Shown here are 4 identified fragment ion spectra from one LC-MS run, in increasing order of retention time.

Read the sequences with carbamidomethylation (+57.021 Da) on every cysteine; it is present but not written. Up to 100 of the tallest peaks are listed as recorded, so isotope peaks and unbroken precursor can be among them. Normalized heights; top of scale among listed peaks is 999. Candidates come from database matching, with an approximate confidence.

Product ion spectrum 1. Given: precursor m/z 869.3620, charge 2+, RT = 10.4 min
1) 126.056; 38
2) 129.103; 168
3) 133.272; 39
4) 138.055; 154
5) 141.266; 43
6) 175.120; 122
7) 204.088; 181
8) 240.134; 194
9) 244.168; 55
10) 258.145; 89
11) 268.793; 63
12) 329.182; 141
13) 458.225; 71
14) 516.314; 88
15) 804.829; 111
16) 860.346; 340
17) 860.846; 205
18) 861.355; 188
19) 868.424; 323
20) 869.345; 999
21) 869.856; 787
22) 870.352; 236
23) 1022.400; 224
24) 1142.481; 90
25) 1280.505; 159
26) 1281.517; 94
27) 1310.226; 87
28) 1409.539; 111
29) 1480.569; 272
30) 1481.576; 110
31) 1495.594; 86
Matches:
#1 EKAEEEGGSEEEGSDR (90%)
Calculated monoisotopic mass: 1736.6973 Da | Share of listed intensity explained: 41% | Source protein: Neurofilament medium polypeptide (Nefm, P08553) | Position in protein: 707-722 | Species: Mus musculus | Order not shown by the fragments: G7-D15
Fragment ions: 175.120 y1 | 240.134 b2-18 | 258.145 b2 | 329.182 b3 | 458.225 b4 | 804.829 y15(2+) | 860.346 p-18(2+) | 860.846 p-18(2+) iso1 | 861.355 p-18(2+) iso2 | 1022.400 y10 | 1280.505 y12 | 1281.517 y12 iso1 | 1409.539 y13 | 1480.569 y14 | 1481.576 y14 iso1

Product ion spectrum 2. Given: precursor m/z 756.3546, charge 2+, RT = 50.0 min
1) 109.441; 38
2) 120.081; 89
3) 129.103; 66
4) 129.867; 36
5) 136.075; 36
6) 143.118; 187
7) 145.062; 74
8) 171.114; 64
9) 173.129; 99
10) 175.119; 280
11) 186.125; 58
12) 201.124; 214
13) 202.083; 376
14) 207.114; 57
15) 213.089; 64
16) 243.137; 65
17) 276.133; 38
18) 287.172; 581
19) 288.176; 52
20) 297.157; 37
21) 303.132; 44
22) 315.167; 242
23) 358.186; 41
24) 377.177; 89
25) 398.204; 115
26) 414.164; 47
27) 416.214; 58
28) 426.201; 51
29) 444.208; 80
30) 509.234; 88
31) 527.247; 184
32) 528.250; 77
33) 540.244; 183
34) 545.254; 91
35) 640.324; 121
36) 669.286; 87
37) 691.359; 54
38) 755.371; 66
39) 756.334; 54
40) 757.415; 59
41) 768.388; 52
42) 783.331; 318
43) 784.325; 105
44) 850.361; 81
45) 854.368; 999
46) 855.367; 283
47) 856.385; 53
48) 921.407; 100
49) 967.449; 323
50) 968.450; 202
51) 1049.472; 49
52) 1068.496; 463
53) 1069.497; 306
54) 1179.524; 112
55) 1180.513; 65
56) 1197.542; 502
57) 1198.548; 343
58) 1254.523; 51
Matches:
#1 SGGIETIANEYSDR (99%)
Calculated monoisotopic mass: 1510.6900 Da | Share of listed intensity explained: 79% | Source protein: Heat shock 70 kDa protein 4L (Hspa4l, P48722) | Position in protein: 20-33 | Species: Mus musculus | Order not shown by the fragments: S1-G2, S12-D13
Fragment ions: 136.075 imm Y | 143.118 internal-GI-28 | 145.062 b2 | 171.114 internal-GI | 175.119 y1 | 202.083 b3 | 243.137 internal-IE | 287.172 a4 | 288.176 a4 iso1 | 297.157 b4-18 | 315.167 b4 | 377.177 y3 | 416.214 a5 | 426.201 b5-18 | 444.208 b5 | 527.247 b6-18 | 528.250 b6-18 iso1 | 540.244 y4 | 545.254 b6 | 640.324 b7-18 | 669.286 y5 | 783.331 y6 | 854.368 y7 | 855.367 y7 iso1 | 967.449 y8 | 968.450 y8 iso1 | 1068.496 y9 | 1069.497 y9 iso1 | 1179.524 y10-18 | 1197.542 y10 | 1198.548 y10 iso1

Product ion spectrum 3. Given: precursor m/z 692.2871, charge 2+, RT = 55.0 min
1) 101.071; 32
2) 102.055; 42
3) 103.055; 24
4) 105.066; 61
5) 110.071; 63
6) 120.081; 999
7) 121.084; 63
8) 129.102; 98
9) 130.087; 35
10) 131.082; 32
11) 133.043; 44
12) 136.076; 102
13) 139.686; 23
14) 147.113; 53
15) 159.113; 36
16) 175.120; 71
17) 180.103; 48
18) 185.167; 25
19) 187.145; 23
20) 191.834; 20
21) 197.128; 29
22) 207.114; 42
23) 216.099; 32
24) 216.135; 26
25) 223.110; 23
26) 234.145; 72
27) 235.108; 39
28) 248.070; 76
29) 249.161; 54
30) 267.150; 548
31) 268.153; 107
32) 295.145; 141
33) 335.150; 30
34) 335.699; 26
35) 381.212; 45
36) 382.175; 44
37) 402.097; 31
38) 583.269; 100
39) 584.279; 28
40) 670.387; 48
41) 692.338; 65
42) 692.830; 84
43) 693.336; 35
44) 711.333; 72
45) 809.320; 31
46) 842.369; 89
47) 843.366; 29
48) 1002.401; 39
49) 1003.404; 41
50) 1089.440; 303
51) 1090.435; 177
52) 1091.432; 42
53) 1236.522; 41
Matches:
#1 FFSCMQSDFSK (99%)
Calculated monoisotopic mass: 1382.5635 Da | Share of listed intensity explained: 76% | Source protein: NAD-dependent protein deacetylase sirtuin-2 (Sirt2, Q8VDQ8) | Position in protein: 243-253 | Species: Mus musculus | Order not shown by the fragments: S7-D8
Fragment ions: 101.071 imm Q | 120.081 imm F | 121.084 imm F iso1 | 129.102 y1-18 | 130.087 y1-17 | 133.043 imm C(cam) | 147.113 y1 | 207.114 internal-FS-28 | 216.099 internal-QS | 216.135 y2-18 | 234.145 y2 | 235.108 internal-FS | 248.070 internal-SC | 267.150 a2 | 268.153 a2 iso1 | 295.145 b2 | 381.212 y3 | 382.175 b3 | 583.269 y5 | 711.333 y6 | 842.369 y7 | 843.366 y7 iso1 | 1002.401 y8 | 1003.404 y8 iso1 | 1089.440 y9 | 1090.435 y9 iso1 | 1091.432 y9 iso2 | 1236.522 y10

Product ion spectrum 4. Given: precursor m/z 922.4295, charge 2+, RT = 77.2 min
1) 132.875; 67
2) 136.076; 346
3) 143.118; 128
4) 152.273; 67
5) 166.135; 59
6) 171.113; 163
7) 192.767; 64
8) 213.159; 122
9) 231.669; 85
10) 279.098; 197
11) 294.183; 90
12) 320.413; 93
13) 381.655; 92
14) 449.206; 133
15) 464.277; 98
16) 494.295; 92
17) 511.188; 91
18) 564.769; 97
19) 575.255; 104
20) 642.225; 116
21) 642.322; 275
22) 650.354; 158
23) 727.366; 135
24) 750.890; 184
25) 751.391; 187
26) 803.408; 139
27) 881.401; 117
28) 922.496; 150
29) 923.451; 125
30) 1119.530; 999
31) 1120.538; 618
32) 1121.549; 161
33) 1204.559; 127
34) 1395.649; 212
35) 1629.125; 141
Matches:
#1 GLYDFEPENEGELGFK (90%)
Calculated monoisotopic mass: 1842.8312 Da | Share of listed intensity explained: 53% | Source protein: Endophilin-A3 (Sh3gl3, Q62421) | Position in protein: 292-307 | Species: Mus musculus | Order not shown by the fragments: G1-L2, Y3-D4, F5-E6, P7-E10, G11-G14, F15-K16
Fragment ions: 136.076 imm Y | 143.118 a2 | 171.113 b2 | 279.098 internal-YD | 294.183 y2 | 449.206 b4 | 650.354 y6 | 1119.530 y10 | 1120.538 y10 iso1 | 1121.549 y10 iso2 | 1395.649 y12

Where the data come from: Species of origin: Mus musculus. Digestion: trypsin. Measured on Q Exactive (HCD).